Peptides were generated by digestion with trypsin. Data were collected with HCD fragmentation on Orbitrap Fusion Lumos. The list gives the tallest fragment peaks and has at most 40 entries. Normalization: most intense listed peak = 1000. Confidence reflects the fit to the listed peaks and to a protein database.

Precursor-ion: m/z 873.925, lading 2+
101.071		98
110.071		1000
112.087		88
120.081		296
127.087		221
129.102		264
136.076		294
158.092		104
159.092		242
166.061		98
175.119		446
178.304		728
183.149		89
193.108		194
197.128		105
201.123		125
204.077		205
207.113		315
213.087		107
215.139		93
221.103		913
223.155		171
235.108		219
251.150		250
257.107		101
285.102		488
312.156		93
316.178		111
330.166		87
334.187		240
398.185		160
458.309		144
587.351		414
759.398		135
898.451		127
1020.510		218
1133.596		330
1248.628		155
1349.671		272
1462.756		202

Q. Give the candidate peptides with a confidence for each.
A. M(ox)HLTDLFNGDEILGR
Estimated confidence: confident, 99%

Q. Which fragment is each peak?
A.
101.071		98 [?]
110.071		1000 [immonium H]
112.087		88 [immonium R-NH3]
120.081		296 [immonium F]
127.087		221 [?]
129.102		264 [?]
136.076		294 [?]
158.092		104 [y1-NH3]
159.092		242 [?]
166.061		98 [?]
175.119		446 [y1]
178.304		728 [?]
183.149		89 [?]
193.108		194 [?]
197.128		105 [internal-LT-H2O]
201.123		125 [?]
204.077		205 [?]
207.113		315 [?]
213.087		107 [?]
215.139		93 [internal-LT]
221.103		913 [b2-CH4SO]
223.155		171 [internal-HL-CO]
235.108		219 [?]
251.150		250 [internal-HL]
257.107		101 [a2]
285.102		488 [b2]
312.156		93 [internal-LTD-H2O]
316.178		111 [?]
330.166		87 [internal-LTD]
334.187		240 [b3-CH4SO]
398.185		160 [b3]
458.309		144 [y4]
587.351		414 [y5]
759.398		135 [y7]
898.451		127 [?]
1020.510		218 [y9]
1133.596		330 [y10]
1248.628		155 [y11]
1349.671		272 [y12]
1462.756		202 [y13]

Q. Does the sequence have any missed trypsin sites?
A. Zero missed sites.

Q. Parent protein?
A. Juvenile hormone binding protein 2 (JHBP2, A0A856NVJ5), residues 187 to 201 (shared; other genes: 1).